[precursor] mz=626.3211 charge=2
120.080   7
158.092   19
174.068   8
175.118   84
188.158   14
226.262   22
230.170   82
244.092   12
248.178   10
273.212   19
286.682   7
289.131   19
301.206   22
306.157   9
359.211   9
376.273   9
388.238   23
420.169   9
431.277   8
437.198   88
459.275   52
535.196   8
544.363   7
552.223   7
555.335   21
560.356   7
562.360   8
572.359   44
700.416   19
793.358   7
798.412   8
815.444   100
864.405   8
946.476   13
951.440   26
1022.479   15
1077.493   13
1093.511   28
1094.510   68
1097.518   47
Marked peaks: y1-NH3 = 158.092; y1 = 175.118; cleaved tag = 230.170; QD internal = 244.092; a1 = 273.212; y2-NH3 = 289.131; b1 = 301.206; y2 = 306.157; b2 = 388.238; y3-NH3 = 420.169; a3 = 431.277; y3 = 437.198; b3 = 459.275; y4-NH3 = 535.196; a4 = 544.363; y4 = 552.223; b4 = 572.359; b5 = 700.416; b6-NH3 = 798.412; b6 = 815.444; y7 = 864.405; b7 = 946.476; y8 = 951.440
Ranking:
#1 (tmt)-ASALQDMMR (high)
Monoisotopic mass: 1250.6314 Da | Error: -3.0 ppm | Cleavages seen: 8 of 8 | Protein match: Exportin-T (XPOT, O43592) | Precursor neutral mass: 1250.628 Da | Order not fixed by the main ion series: none

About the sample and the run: The biological material was derived from Homo sapiens. The study examines how the kinase MST4 drives osteosarcoma cell proliferation. SaOS-2 osteosarcoma cells overexpressing MST4 were compared with empty-vector control cells (three dish replicates each) by TMT-labelled quantitative proteomics, with follow-up PRM validation and siRNA knockdown of candidate proteins. Sample conditions: strain: SaOS-2; material: osteosarcoma cells; tmt mix: MST4 overexpression and empty vector control, three replicates each. Peptides were generated by digestion with trypsin. Instrument = Orbitrap Fusion; fragmentation = HCD.